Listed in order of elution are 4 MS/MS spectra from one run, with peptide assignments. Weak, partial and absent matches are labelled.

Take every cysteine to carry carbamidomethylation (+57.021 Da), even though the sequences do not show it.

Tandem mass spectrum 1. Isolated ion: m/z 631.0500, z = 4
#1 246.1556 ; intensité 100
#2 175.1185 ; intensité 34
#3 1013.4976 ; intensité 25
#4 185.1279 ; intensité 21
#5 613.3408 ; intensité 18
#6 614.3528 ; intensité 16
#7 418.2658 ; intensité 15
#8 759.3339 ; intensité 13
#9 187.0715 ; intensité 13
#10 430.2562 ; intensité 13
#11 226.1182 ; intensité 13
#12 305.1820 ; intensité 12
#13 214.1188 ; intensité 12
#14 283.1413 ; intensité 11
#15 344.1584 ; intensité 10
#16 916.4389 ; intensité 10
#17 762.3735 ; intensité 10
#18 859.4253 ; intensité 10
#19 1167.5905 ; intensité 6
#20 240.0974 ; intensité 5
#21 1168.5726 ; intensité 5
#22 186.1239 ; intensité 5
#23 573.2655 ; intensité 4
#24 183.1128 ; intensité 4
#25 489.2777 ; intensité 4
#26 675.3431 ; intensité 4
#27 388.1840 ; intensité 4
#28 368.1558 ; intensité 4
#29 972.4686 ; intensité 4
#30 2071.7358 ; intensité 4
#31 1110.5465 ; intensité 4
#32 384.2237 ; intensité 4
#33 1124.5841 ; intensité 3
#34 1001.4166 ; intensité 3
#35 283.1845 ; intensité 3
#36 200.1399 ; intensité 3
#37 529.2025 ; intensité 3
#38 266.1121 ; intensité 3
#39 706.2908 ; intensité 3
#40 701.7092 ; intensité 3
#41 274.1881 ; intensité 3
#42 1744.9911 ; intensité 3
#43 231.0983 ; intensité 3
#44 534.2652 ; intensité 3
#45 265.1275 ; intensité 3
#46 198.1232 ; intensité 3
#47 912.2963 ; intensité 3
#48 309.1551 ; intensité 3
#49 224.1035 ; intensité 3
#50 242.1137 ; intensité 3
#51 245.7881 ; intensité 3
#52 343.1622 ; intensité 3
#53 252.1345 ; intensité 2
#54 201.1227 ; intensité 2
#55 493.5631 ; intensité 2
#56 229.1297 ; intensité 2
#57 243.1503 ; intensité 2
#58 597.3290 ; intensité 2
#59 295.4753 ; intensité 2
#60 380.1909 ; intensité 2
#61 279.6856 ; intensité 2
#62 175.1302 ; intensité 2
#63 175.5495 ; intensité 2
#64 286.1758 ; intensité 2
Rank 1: GESGNKGEPGSAGPQGPPGPSGEEGKR as its M+1 isotope [fairly confident, 90%]
Modifications: none | Elemental formula: C102H162N34O41 | Theoretical neutral mass: 2519.1637 Da | Matched intensity: 35%
Marked peaks:
m/z 175.1185: y(1)
m/z 1013.4976: y(10)
m/z 759.3339: b(8)
m/z 187.0715: b(2)
m/z 226.1182: internal AGP
m/z 283.1413: internal GPQ
m/z 916.4389: y(9)
m/z 762.3735: y(7)
m/z 859.4253: y(8)
m/z 1167.5905: y(12)
m/z 573.2655: b(6)
m/z 489.2777: y(4)
m/z 675.3431: y(6)
m/z 1110.5465: y(11)
m/z 534.2652: internal PQGPPG
m/z 309.1551: internal GPPG
m/z 224.1035: internal PGS-H2O
m/z 242.1137: internal PGS
m/z 252.1345: internal GPP
m/z 380.1909: internal PQGP

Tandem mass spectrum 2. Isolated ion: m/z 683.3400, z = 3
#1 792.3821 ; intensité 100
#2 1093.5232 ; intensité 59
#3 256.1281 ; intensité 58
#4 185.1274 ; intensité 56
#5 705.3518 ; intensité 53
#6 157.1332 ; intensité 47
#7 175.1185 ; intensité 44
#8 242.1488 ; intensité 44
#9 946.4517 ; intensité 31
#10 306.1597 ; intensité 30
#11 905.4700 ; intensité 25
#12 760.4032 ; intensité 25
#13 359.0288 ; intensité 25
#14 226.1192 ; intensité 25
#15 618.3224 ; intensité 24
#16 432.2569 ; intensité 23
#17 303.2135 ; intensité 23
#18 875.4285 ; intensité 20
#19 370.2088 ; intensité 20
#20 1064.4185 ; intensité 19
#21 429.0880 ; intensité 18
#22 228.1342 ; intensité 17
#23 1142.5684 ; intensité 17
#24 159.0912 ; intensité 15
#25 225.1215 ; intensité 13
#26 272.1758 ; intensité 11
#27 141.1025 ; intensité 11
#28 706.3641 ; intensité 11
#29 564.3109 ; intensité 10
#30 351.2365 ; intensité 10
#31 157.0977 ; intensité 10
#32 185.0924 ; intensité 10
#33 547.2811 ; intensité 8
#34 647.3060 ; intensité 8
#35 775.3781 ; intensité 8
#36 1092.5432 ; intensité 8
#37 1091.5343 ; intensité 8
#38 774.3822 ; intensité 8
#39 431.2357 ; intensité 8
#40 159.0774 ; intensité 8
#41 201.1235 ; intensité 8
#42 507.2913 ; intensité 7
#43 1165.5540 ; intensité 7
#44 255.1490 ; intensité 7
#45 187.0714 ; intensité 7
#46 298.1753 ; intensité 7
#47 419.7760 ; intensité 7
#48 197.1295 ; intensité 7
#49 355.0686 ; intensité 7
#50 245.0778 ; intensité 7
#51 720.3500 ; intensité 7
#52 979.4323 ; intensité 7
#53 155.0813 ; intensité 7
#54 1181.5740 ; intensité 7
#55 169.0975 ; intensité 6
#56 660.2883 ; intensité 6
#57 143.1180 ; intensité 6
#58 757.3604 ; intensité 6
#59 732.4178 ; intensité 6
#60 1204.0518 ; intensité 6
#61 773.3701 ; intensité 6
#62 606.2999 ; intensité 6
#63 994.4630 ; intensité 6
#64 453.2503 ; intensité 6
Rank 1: LQQLKDETGELSSADEKR as its M+1 isotope [fairly confident, 90%]
Modifications: none | Elemental formula: C84H143N25O34 | Theoretical neutral mass: 2046.0229 Da | Matched intensity: 38%
Marked peaks:
m/z 792.3821: y(7)
m/z 705.3518: y(6)
m/z 175.1185: y(1)
m/z 242.1488: b(2)
m/z 905.4700: y(8)
m/z 618.3224: y(5)
m/z 432.2569: y(3)
m/z 303.2135: y(2)
m/z 370.2088: b(3)
m/z 1142.5684: b(10)
m/z 225.1215: b(2)-NH3
m/z 706.3641: b(13)-H2O 2+
m/z 547.2811: y(4)
m/z 1092.5432: y(10) 13C
m/z 1091.5343: y(10)
m/z 774.3822: y(7)-H2O

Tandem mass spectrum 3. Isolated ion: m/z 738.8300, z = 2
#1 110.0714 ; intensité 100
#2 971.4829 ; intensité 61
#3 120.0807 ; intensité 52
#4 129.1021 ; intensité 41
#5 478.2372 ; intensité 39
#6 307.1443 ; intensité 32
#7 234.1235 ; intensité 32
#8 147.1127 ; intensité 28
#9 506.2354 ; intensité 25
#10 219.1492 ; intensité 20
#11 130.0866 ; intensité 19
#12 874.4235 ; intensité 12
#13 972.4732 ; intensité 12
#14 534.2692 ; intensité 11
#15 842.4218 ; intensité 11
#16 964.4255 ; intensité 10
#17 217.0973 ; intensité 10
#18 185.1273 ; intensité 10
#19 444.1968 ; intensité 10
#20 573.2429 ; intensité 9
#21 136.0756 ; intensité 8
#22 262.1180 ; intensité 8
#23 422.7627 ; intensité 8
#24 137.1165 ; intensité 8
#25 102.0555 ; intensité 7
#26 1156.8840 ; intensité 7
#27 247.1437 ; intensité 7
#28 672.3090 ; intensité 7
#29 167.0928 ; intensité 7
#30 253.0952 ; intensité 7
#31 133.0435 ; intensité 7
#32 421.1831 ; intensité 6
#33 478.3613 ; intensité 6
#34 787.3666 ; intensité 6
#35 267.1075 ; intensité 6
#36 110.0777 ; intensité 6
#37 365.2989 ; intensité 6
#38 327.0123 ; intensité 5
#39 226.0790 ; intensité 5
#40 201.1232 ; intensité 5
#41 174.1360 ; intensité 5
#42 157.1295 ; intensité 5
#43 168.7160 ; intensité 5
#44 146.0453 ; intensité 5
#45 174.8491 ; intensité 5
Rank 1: NFDQEGLVEHCK as its M+1 isotope [fairly confident, 85%]
Modifications: only the fixed ones | Elemental formula: C62H94N18O22S | Theoretical neutral mass: 1474.6511 Da | Matched intensity: 53%
Marked peaks:
m/z 110.0714: immonium H
m/z 120.0807: immonium F
m/z 129.1021: y(1)-H2O
m/z 307.1443: y(2)
m/z 234.1235: a(2)
m/z 147.1127: y(1)
m/z 130.0866: y(1)-NH3
m/z 842.4218: y(7)
m/z 444.1968: y(3)
m/z 573.2429: y(4)
m/z 262.1180: b(2)
m/z 102.0555: immonium E
m/z 672.3090: y(5)
m/z 133.0435: immonium C(cam)
m/z 267.1075: internal EH

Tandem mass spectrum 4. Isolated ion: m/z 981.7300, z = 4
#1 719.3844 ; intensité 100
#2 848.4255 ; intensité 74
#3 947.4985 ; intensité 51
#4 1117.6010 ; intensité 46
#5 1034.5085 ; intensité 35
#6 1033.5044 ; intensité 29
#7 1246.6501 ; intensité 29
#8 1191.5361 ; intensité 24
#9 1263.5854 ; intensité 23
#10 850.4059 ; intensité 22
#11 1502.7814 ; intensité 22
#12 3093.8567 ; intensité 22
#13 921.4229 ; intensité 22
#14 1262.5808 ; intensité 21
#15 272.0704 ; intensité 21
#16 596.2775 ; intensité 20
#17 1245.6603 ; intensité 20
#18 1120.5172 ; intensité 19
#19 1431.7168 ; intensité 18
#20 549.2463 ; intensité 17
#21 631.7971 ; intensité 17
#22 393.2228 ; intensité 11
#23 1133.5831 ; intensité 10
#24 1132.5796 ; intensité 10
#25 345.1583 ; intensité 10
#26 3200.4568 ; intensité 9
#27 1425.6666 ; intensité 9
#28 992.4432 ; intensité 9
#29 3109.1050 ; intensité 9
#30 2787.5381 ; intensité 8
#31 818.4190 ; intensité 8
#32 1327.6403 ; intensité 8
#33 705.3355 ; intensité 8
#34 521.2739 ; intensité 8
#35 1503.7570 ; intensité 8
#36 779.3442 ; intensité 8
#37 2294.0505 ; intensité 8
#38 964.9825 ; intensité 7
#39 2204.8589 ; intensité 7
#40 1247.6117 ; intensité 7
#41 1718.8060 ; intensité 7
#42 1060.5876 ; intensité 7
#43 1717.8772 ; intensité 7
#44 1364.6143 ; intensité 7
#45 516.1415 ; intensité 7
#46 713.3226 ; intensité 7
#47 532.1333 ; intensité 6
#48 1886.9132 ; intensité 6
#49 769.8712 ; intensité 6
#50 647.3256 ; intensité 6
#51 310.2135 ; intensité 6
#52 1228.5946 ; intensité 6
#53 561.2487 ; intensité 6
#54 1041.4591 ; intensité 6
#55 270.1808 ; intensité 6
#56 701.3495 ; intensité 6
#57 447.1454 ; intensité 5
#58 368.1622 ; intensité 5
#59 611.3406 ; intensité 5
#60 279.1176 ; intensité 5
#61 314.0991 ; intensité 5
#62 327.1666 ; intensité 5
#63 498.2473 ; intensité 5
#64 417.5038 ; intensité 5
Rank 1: ALCGFTEAAAQAAYLVGVSDPNSQAGQ(+0.98)QGLVEPTQFAR [tentative, 60%] or ALCGFTEAAAQAAYLVGVSDPNSQAGQQ(+0.98)GLVEPTQFAR [doubtful, 35%]
Marked peaks (top candidate):
m/z 719.3844: y(6)
m/z 848.4255: y(7)
m/z 947.4985: y(8)
m/z 1117.6010: y(10)
m/z 1191.5361: b(12)
m/z 1263.5854: b(13) 13C
m/z 1502.7814: y(14)
m/z 921.4229: b(9)
m/z 1262.5808: b(13)
m/z 1245.6603: y(11)
m/z 1120.5172: b(11)
m/z 1431.7168: y(13)
m/z 549.2463: b(5)
m/z 393.2228: y(3)
m/z 345.1583: b(3)
m/z 1425.6666: b(14)
m/z 992.4432: b(10)
m/z 521.2739: y(4)
m/z 779.3442: b(7)
m/z 2294.0505: b(23)
m/z 964.9825: y(18) 2+
m/z 1060.5876: y(9)
m/z 1717.8772: y(16)
m/z 270.1808: internal LVG
m/z 327.1666: internal PTQ

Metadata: The origin of the sample is Homo sapiens. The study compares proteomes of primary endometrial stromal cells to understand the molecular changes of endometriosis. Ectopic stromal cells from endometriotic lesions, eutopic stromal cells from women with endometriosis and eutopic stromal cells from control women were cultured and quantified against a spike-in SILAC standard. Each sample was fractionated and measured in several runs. Sample details: method: SILAC spike-in standard, Q Exactive LC-MS/MS. Proteolysis was carried out with trypsin. MS/MS fragmentation: HCD.